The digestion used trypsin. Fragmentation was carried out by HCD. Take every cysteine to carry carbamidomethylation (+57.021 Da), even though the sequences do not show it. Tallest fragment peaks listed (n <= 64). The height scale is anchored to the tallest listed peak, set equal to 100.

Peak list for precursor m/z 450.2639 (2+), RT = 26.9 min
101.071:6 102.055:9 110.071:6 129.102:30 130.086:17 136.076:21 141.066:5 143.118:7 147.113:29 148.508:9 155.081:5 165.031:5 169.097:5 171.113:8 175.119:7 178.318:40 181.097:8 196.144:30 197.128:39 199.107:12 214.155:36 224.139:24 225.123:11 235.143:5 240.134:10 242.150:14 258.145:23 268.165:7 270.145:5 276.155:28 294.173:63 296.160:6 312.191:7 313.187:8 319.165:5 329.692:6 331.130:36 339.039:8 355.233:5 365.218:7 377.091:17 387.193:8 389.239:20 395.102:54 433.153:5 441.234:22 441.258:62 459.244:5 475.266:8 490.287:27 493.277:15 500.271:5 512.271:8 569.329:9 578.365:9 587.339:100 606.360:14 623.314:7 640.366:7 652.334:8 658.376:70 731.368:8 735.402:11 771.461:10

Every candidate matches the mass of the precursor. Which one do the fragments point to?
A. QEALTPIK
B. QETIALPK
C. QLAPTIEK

QLAPTIEK, choice C. Matched b and y ions stand at 2 for A, 2 for B and 11 for C.

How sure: 99%
Interpreted peaks: 101.071 -> a1 | 102.055 -> imm. E | 129.102 -> y1-H2O | 130.086 -> y1-NH3 | 147.113 -> y1 | 169.097 -> int. AP | 171.113 -> int. PT-CO | 181.097 -> int. PT-H2O | 199.107 -> int. PT | 214.155 -> a2 | 224.139 -> b2-H2O | 225.123 -> b2-NH3 | 242.150 -> b2 | 258.145 -> y2-H2O | 270.145 -> int. APT | 276.155 -> y2 | 294.173 -> y5 2+ | 296.160 -> b3-NH3 | 312.191 -> int. PTI | 313.187 -> b3 | 329.692 -> y6 2+ | 389.239 -> y3 | 441.234 -> int. PTIE | 441.258 -> p-H2O 2+ | 490.287 -> y4 | 493.277 -> b5-H2O | 569.329 -> y5-H2O | 587.339 -> y5 | 606.360 -> b6-H2O | 640.366 -> y6-H2O | 658.376 -> y6 | 735.402 -> b7-H2O | 771.461 -> y7